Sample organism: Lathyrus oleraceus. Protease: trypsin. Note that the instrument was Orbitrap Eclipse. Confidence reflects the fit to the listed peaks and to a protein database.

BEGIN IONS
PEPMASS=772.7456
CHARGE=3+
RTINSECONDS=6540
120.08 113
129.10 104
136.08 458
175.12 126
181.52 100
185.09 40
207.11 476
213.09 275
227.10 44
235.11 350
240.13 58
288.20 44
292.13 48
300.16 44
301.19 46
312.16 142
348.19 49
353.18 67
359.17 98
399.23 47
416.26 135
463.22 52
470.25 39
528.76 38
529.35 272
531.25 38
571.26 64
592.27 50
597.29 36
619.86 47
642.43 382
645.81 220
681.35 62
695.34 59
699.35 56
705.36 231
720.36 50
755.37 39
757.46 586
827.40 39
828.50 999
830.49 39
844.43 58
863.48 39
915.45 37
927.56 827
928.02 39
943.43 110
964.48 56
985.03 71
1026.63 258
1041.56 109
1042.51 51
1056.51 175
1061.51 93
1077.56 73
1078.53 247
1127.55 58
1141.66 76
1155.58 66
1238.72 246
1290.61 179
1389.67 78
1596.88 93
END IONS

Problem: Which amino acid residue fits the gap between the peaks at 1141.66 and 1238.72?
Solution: The observed gap, 97.06, agrees with the residue mass of proline (P), 97.05.

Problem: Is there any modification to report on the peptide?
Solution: Yes, it has deamidation on N4.

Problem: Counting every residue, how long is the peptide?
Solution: The peptide has 20 residues.

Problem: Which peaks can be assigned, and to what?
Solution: 120.08: Imm-F, 136.08: Imm-Y, 175.12: y1, 185.09: internal PD-CO, 207.11: a2, 213.09: internal PD, 235.11: b2, 288.20: y2, 300.16: internal ALN(deam), 312.16: internal PDV, 348.19: b3, 359.17: internal PFN, 399.23: y3-NH3, 416.26: y3, 463.22: b4, 529.35: y4, 531.25: b9-NH3^2, 571.26: internal PFNPD, 592.27: b5, 597.29: internal PDVVAD, 619.86: y11^2, 642.43: y5, 645.81: b11^2, 695.34: b12^2, 720.36: b6, 757.46: y6, 828.50: y7, 927.56: y8, 964.48: b8, 985.03: y17^2, 1026.63: y9, 1041.56: y18^2, 1061.51: b9-NH3, 1078.53: b9, 1141.66: y10, 1238.72: y11, 1290.61: b11, 1389.67: b12, 1596.88: y14

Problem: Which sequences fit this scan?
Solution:
  YALN(deam)EKPFNPDVVADLIQLR: 98%

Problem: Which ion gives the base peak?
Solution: The peak at m/z 828.50 is y7: the last 7 residues (ADLIQLR), charge 1+.